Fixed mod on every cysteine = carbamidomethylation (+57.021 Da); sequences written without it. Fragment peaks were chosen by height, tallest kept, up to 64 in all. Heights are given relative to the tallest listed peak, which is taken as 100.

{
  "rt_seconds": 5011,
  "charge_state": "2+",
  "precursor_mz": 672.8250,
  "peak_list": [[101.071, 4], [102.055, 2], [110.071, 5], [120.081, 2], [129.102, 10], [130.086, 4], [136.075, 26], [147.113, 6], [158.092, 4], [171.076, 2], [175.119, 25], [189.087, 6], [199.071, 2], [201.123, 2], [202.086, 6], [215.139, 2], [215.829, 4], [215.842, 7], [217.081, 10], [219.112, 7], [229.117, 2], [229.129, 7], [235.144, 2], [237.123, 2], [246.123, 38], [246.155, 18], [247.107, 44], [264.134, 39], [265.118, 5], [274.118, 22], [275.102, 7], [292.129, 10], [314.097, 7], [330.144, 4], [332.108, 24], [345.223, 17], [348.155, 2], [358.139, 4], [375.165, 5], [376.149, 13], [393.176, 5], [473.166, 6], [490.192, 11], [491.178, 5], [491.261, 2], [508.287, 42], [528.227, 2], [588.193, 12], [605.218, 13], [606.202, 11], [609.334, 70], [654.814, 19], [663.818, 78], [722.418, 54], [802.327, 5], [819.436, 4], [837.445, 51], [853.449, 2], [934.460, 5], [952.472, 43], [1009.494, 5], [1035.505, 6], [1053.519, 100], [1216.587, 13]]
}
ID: QYTDDLTYVAR
Probability: 0.99
Modifications: none; Monoisotopic mass: 1343.6357 Da; Precursor mass error: -0.2 ppm; Share of listed intensity explained: 84%; Cleavages seen: 10 of 10; Measured neutral mass: 1343.635 Da
Ions assigned:
ion	m/z
y1	175.119
y2	246.155
y3	345.223
y4	508.287
y5	609.334
y6	722.418
y7	837.445
y8	952.472
y9	1053.519
y10	1216.587
b2	292.129
b3	393.176
y1-NH3	158.092
y2-NH3	229.129
y4-NH3	491.261
y7-H2O	819.436
y8-H2O	934.460
y9-H2O	1035.505
b2-H2O	274.118
b2-NH3	275.102
b3-H2O	375.165
b3-NH3	376.149
b4-H2O	490.192
b4-NH3	491.178
b5-H2O	605.218
b5-NH3	606.202
a1	101.071
a2	264.134
prec-H2O 2+	663.818
int TD-CO	189.087
int TD-H2O	199.071
int DL-CO	201.123
int LT	215.139
int TD	217.081
int DL	229.117
int YT-CO	237.123
int YT-H2O	247.107
int YT	265.118
int TDD-H2O	314.097
int TDD	332.108
Y immonium	136.075

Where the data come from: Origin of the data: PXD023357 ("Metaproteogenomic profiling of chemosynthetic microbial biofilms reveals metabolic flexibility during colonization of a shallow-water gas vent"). The sample: organism: microbial mat metagenome (Epsilon- and Gammaproteobacteria); material: filamentous microbial biofilm; setting: shallow-water marine gas vent, about 3 m depth; extract: total protein, Laemmli buffer and urea, in-gel trypsin digest; method: label-free nanoLC-MS/MS, C18, Q Exactive HF, data-dependent acquisition. enzyme=trypsin.